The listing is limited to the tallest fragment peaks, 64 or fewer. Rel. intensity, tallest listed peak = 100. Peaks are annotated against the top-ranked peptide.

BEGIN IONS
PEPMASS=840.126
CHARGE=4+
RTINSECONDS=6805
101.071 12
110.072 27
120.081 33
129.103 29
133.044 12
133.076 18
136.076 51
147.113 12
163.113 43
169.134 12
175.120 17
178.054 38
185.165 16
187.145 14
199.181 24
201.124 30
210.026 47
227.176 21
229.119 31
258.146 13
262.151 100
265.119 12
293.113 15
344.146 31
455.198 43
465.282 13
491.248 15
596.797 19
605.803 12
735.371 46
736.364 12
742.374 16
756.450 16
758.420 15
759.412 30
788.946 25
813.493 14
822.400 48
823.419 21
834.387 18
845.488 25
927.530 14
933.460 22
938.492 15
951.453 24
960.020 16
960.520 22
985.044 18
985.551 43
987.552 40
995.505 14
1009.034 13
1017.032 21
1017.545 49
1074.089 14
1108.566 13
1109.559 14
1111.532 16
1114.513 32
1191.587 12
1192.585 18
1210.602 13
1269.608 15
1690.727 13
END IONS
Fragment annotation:
y1 +K	147.113
y4 +SEQ	491.248
y6 +PF	735.371
y7 +S	822.400
y8 +E	951.453
y9 +Y	1114.513
y14^2+	834.387
b2 +ID	229.119
b3 +D	344.146
b11	1269.608
b14 +C(cam)TC(cam)	1690.727
y1-18	129.103
y2-17	258.146
a2	201.124
int. PPME	455.198
imm. Q	101.071
imm. H	110.072
imm. F	120.081
imm. C(cam)	133.044
imm. Y	136.076
Ranking:
1) IDDIYGDQHLVC(cam)TC(cam)PPMEVYESPFSEQK (90%)
Theoretical neutral mass: 3356.4676 Da
Share of listed intensity explained: 35%
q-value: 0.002
Species: Homo sapiens
Observed mass: 3356.475 Da
Order not fixed by the main ion series: I1-D2, I4-V11, C12-C14, P15-V19, P23-F24, S25-Q27

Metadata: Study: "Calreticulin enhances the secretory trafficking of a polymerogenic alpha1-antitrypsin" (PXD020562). The material is from Homo sapiens. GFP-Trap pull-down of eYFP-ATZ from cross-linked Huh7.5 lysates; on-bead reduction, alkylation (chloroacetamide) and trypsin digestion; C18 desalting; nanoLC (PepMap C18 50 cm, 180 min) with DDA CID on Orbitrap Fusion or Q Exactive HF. Conditions of this sample: strain: Huh7.5; material: hepatoma cells; treatment: transfected with eYFP-ATZ; extract: GFP-Trap pull-down of eYFP-ATZ. Digestion: trypsin. Peptides were fragmented with HCD.